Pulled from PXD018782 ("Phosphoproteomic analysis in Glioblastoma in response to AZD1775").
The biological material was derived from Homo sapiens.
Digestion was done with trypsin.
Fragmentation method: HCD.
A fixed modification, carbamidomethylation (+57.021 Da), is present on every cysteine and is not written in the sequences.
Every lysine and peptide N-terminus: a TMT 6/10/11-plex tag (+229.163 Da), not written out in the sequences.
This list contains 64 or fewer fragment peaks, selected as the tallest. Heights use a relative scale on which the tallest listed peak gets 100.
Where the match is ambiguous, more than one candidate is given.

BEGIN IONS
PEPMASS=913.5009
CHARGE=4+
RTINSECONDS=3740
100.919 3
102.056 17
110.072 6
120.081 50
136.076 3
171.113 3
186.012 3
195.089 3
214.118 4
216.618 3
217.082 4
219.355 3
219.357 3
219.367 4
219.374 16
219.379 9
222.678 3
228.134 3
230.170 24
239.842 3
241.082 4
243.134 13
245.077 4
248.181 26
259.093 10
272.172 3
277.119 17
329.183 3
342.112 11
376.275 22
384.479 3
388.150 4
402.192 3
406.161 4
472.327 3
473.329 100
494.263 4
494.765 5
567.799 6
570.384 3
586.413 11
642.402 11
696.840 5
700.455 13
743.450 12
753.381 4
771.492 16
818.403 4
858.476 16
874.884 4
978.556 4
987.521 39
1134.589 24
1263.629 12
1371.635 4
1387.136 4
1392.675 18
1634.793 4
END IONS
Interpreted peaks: 376.275 is y1, 473.329 is y2, 586.413 is y3, 700.455 is y4, 771.492 is y5, 642.402 is b4, 743.450 is b5, 858.476 is b6, 987.521 is b7, 1134.589 is b8, 1263.629 is b9, 1392.675 is b10, 1634.793 is b12, 171.113 is internal GL, 214.118 is internal NV, 217.082 is internal TD, 228.134 is internal IN, 241.082 is internal EE-H2O, 243.134 is internal EL, 245.077 is internal DE, 259.093 is internal EE, 277.119 is internal EF, 329.183 is internal TIN, 388.150 is internal EFE-H2O, 406.161 is internal EFE, 102.056 is E immonium, 120.081 is F immonium, 230.170 is tag ion
Call: LEGLTDEFEELEFLSTINVGLTSIANLPK
Confidence in the match: probable, 90%
Other candidates: n/a
Precursor error: -0.1 ppm | Bond coverage: 13 of 28 | Source protein: Acidic leucine-rich nuclear phosphoprotein 32 family member A (ANP32A, P39687) | Protein positions: 34-62 | Organism: Homo sapiens | Measured neutral mass: 3649.974 Da | Order not fixed by the main ion series: L1-L4, L11-E12, F13-I24